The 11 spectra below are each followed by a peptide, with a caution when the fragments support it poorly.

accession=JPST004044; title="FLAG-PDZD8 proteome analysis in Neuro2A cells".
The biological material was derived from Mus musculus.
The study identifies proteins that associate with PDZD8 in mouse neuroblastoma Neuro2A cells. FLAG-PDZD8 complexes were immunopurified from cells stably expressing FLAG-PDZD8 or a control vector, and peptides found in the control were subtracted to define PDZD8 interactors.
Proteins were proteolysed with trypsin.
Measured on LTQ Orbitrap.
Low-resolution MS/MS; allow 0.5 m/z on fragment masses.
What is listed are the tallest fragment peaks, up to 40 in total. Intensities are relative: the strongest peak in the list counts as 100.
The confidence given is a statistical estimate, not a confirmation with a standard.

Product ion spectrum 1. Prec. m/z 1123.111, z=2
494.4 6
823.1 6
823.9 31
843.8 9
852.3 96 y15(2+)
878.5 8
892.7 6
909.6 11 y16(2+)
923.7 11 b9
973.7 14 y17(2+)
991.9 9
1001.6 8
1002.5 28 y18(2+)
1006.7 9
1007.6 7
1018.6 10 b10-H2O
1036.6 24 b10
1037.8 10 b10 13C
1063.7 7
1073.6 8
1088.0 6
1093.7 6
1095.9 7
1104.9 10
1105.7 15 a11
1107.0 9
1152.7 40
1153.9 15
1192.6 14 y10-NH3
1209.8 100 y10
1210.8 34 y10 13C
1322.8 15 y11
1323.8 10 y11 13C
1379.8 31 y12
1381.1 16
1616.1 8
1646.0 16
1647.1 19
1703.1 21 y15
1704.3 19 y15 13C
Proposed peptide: LEGQDPLLGLPPRVE[+57.0215]IEANK
Probability: 20%
Runners-up: LEGQDPLLGLPPRVEIE[+57.0215]ANK (confidence 15%)
Same sequence; the site is what is uncertain.

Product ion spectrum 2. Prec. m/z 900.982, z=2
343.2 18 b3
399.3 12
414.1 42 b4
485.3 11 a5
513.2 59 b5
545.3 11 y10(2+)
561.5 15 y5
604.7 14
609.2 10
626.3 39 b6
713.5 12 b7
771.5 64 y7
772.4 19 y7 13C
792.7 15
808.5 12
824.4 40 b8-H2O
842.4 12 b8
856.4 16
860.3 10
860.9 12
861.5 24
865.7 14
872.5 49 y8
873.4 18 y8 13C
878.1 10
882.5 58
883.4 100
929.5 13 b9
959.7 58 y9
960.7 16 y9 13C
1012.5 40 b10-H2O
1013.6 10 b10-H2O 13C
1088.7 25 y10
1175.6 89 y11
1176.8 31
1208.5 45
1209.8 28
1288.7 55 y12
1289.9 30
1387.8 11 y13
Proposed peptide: [+57.0215]-IDGAVISESTPIAETIK
Probability: 70%
Runners-up: none found

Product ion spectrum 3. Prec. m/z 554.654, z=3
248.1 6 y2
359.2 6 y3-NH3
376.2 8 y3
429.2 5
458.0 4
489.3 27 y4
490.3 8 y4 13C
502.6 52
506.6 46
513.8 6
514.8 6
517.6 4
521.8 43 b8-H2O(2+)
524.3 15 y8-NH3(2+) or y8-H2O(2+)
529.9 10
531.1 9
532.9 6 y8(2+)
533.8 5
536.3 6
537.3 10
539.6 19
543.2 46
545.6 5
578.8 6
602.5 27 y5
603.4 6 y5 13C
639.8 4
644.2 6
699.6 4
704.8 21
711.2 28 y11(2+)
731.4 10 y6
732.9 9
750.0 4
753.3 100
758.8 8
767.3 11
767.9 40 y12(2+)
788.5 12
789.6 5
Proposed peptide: KIKVEFE[+57.0215]ELLQTK
Probability: 30%
Runners-up: KIKVEFEE[+57.0215]LLQTK (confidence 25%); KIKVE[+57.0215]FEELLQTK (confidence 10%); KIK[+57.0215]VEFEELLQTK (confidence 5%)
Same sequence; the site is what is uncertain.

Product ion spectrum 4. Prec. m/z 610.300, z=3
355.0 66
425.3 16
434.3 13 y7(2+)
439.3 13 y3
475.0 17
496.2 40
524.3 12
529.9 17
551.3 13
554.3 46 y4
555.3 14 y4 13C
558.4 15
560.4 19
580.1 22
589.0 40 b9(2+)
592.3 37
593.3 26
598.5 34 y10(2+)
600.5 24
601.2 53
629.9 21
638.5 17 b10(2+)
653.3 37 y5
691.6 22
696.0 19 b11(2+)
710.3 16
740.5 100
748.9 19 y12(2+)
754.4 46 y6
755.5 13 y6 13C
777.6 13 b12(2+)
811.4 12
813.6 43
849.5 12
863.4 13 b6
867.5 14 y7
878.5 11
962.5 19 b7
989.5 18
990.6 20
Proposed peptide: [+57.0215]-FKNWDDVLTVDYTR
Probability: 50%
Runners-up: FK[+57.0215]NWDDVLTVDYTR (confidence 10%); FKNWDD[+57.0215]VLTVDYTR (confidence 5%)
Same sequence; the site is what is uncertain.

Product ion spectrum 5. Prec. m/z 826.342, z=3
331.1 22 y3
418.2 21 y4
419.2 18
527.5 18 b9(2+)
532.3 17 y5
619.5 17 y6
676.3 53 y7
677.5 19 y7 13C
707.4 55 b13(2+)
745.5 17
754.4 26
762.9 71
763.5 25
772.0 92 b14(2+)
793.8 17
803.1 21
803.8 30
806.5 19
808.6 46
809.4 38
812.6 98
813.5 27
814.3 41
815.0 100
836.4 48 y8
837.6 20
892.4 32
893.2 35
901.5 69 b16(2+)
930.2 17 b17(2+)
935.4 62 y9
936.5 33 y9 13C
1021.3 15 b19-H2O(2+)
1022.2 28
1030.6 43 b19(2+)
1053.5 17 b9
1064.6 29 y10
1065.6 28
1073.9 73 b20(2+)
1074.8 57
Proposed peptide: H[+57.0215]TPNTSDNEGSDTEVC[+57.0215]GSNSPSK
Probability: 15%
Runners-up: [+57.0215]-HTPNTSDNEGSDTEVC[+57.0215]GSNSPSK (confidence 10%)
Same sequence; the site is what is uncertain.

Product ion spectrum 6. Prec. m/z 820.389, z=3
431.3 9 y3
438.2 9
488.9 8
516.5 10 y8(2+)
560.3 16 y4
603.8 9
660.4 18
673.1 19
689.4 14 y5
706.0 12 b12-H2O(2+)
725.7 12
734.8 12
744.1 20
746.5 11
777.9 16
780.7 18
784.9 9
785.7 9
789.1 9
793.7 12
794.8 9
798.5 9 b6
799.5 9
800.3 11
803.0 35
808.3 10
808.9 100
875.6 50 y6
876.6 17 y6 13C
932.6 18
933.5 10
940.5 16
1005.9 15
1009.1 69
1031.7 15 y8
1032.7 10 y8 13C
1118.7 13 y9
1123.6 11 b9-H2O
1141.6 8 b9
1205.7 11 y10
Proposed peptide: [+57.0215]-ETNVHC[+57.0215]TLELSSGVWEEKQR
Probability: 25%
Runners-up: ETNVH[+57.0215]C[+57.0215]TLELSSGVWEEKQR (confidence 10%)
Same sequence; the site is what is uncertain.

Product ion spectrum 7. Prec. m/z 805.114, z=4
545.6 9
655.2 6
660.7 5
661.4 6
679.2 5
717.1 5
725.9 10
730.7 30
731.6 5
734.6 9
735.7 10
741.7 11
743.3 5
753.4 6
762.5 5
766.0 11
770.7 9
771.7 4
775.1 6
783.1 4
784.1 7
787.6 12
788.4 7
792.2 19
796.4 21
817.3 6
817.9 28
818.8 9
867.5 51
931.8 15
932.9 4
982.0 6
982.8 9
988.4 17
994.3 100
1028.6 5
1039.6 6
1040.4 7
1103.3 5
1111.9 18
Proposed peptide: no reliable match

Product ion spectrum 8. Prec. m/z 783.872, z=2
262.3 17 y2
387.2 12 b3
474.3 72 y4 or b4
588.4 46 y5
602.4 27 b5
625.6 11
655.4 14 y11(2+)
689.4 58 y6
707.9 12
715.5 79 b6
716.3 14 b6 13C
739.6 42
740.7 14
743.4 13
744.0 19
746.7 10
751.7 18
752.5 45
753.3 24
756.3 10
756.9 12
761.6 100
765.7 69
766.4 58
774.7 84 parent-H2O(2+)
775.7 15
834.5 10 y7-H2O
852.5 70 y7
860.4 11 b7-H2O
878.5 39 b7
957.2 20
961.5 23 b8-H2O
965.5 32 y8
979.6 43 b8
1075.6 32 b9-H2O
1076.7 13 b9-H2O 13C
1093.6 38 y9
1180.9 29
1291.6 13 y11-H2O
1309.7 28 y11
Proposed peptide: [+57.0215]-TVESQLYTNPDSR
Probability: 70%
Runners-up: none found

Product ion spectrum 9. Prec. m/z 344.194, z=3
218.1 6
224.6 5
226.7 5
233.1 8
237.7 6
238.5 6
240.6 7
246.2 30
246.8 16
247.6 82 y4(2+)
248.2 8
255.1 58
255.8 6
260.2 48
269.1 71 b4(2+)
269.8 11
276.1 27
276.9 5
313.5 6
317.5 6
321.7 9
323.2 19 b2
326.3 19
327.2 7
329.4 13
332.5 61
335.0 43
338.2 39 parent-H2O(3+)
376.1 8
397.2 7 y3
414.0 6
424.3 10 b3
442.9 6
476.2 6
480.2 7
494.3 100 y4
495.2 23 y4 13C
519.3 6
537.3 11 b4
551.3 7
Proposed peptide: KH[+57.0215]TLPSYK
Probability: 45%
Runners-up: [+57.0215]-KHTLPSYK (confidence 5%)
Same sequence; the site is what is uncertain.

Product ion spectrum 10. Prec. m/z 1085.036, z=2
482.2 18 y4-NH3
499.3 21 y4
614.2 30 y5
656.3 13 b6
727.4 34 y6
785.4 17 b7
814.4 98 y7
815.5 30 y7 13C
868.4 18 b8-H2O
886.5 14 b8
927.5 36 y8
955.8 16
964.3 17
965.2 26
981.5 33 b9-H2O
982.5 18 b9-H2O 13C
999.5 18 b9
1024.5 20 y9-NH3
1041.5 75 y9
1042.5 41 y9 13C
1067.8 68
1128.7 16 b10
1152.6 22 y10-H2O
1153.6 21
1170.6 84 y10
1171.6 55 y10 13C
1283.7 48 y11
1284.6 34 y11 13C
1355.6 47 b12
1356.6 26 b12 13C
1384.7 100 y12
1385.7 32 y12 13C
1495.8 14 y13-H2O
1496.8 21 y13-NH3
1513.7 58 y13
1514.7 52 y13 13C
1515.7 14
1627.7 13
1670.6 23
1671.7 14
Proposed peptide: AGIE[+57.0215]DIETLENLSLDQHSK
Probability: 35%
Runners-up: AGIED[+57.0215]IETLENLSLDQHSK (confidence 25%); [+57.0215]-AGIEDIETLENLSLDQHSK (confidence 15%)
Same sequence; the site is what is uncertain.

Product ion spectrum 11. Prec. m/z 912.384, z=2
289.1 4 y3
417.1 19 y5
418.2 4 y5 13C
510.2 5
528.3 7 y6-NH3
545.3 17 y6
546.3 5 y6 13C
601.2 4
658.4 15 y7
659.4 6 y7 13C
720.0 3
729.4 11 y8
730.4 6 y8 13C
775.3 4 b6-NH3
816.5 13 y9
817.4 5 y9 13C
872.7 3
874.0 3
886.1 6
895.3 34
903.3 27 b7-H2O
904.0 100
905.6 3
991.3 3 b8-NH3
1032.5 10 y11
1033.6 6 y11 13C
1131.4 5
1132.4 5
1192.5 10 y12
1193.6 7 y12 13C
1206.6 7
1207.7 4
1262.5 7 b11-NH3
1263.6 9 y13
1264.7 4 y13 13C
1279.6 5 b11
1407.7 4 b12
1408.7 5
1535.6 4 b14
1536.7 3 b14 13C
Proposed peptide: QEEC[+71.0371]AC[+57.0215]ESSALQGAGGR
Probability: 70%
Runners-up: none found